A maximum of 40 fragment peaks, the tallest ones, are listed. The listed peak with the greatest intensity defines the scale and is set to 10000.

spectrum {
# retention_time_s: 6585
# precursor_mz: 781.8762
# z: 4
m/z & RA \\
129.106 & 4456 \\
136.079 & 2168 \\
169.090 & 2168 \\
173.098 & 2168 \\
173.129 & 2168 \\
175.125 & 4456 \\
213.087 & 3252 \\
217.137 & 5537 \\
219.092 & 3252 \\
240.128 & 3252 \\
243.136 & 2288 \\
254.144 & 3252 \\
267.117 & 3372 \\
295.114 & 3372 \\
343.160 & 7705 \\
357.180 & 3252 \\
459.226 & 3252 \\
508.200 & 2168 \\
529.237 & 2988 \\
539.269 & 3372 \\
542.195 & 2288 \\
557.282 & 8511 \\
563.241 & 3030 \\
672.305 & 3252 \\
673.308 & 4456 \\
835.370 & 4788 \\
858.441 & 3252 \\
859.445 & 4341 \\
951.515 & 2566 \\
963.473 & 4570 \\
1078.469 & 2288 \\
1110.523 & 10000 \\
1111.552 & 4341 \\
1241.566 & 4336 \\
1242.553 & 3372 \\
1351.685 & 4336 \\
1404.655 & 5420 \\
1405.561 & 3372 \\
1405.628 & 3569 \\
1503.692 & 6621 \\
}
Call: VTAINDPFIDLQYMVYMFKYDSTHGR (90%)
PTMs: none
Calculated monoisotopic mass: 3123.4834 Da
Precursor error: -2.5 ppm
Cleavages seen: 9 of 25
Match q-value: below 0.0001
Precursor neutral mass: 3123.476 Da
Order not fixed by the main ion series: V1-F8, I9-M14, S22-R26
Interpreted peaks: 173.129 is a2, 343.160 is internal IND, 357.180 is internal DLQ, 539.269 is y5-H2O, 557.282 is y5, 672.305 is y6, 835.370 is y7, 858.441 is b8, 963.473 is y8, 1110.523 is y9, 1241.566 is y10, 1404.655 is y11, 1503.692 is y12

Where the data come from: Sampled organism(s): Cyprinus carpio. Conditions of this sample: material: skin mucus; treatment: Ichthyophthirius multifiliis exposure by cohabitation; time: 9 days post-exposure; group: exposed 9 days. Enzyme: trypsin. For these measurements the instrument was TripleTOF 5600.